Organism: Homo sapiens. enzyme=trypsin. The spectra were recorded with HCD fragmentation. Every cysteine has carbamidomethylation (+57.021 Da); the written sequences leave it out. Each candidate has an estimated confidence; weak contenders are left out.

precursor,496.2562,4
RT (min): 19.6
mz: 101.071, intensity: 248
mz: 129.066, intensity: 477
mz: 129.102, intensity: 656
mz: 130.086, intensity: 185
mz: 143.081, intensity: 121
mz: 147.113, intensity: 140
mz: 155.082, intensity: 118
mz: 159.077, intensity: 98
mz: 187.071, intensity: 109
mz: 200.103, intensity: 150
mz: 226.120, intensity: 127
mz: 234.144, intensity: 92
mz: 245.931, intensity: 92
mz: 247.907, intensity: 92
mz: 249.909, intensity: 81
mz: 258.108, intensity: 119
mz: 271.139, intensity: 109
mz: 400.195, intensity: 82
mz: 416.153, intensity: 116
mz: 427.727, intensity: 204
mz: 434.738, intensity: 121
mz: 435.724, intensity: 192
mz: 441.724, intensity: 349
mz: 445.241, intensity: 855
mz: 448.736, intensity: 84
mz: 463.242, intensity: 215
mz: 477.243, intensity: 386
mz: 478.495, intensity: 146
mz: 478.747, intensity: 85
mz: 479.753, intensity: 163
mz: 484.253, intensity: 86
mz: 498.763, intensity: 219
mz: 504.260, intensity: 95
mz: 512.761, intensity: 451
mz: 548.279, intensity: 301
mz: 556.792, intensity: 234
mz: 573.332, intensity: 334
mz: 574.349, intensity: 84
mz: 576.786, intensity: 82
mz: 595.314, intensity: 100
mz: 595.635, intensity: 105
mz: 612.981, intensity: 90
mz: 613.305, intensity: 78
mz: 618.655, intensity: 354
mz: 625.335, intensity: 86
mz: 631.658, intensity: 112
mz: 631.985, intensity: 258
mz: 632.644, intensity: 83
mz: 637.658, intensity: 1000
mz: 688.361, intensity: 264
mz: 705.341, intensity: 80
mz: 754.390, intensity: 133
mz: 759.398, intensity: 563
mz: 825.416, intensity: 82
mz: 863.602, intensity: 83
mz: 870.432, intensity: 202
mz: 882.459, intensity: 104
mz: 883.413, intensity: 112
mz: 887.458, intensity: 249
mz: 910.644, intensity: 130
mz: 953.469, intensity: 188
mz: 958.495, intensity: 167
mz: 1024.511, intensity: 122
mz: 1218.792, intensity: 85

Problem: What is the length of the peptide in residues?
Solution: It contains 20 residues.

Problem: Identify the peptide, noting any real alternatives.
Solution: AGADRPKGEAAAQADKPNSK [99%]

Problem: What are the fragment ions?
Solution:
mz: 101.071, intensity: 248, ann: a2
mz: 129.066, intensity: 477, ann: b2
mz: 129.102, intensity: 656, ann: y1-H2O
mz: 130.086, intensity: 185, ann: y1-NH3
mz: 143.081, intensity: 121, ann: internal AA
mz: 147.113, intensity: 140, ann: y1
mz: 155.082, intensity: 118, ann: ?
mz: 159.077, intensity: 98, ann: internal AD-CO
mz: 187.071, intensity: 109, ann: internal AD
mz: 200.103, intensity: 150, ann: b3
mz: 226.120, intensity: 127, ann: ?
mz: 234.144, intensity: 92, ann: y2
mz: 245.931, intensity: 92, ann: ?
mz: 247.907, intensity: 92, ann: ?
mz: 249.909, intensity: 81, ann: ?
mz: 258.108, intensity: 119, ann: internal GEA
mz: 271.139, intensity: 109, ann: internal AAQ
mz: 400.195, intensity: 82, ann: internal GADR
mz: 416.153, intensity: 116, ann: ?
mz: 427.727, intensity: 204, ann: ?
mz: 434.738, intensity: 121, ann: ?
mz: 435.724, intensity: 192, ann: y8-NH3²⁺
mz: 441.724, intensity: 349, ann: b9²⁺
mz: 445.241, intensity: 855, ann: y4
mz: 448.736, intensity: 84, ann: ?
mz: 463.242, intensity: 215, ann: ?
mz: 477.243, intensity: 386, ann: b10²⁺
mz: 478.495, intensity: 146, ann: y19⁴⁺
mz: 478.747, intensity: 85, ann: y19⁴⁺+i
mz: 479.753, intensity: 163, ann: y9²⁺
mz: 484.253, intensity: 86, ann: ?
mz: 498.763, intensity: 219, ann: ?
mz: 504.260, intensity: 95, ann: ?
mz: 512.761, intensity: 451, ann: b11²⁺
mz: 548.279, intensity: 301, ann: b12²⁺
mz: 556.792, intensity: 234, ann: ?
mz: 573.332, intensity: 334, ann: y5
mz: 574.349, intensity: 84, ann: ?
mz: 576.786, intensity: 82, ann: ?
mz: 595.314, intensity: 100, ann: ?
mz: 595.635, intensity: 105, ann: ?
mz: 612.981, intensity: 90, ann: ?
mz: 613.305, intensity: 78, ann: ?
mz: 618.655, intensity: 354, ann: y18³⁺
mz: 625.335, intensity: 86, ann: ?
mz: 631.658, intensity: 112, ann: ?
mz: 631.985, intensity: 258, ann: ?
mz: 632.644, intensity: 83, ann: ?
mz: 637.658, intensity: 1000, ann: y19³⁺
mz: 688.361, intensity: 264, ann: y6
mz: 705.341, intensity: 80, ann: b15²⁺
mz: 754.390, intensity: 133, ann: ?
mz: 759.398, intensity: 563, ann: y7
mz: 825.416, intensity: 82, ann: ?
mz: 863.602, intensity: 83, ann: ?
mz: 870.432, intensity: 202, ann: y8-NH3
mz: 882.459, intensity: 104, ann: ?
mz: 883.413, intensity: 112, ann: ?
mz: 887.458, intensity: 249, ann: y8
mz: 910.644, intensity: 130, ann: ?
mz: 953.469, intensity: 188, ann: b10
mz: 958.495, intensity: 167, ann: y9
mz: 1024.511, intensity: 122, ann: b11
mz: 1218.792, intensity: 85, ann: ?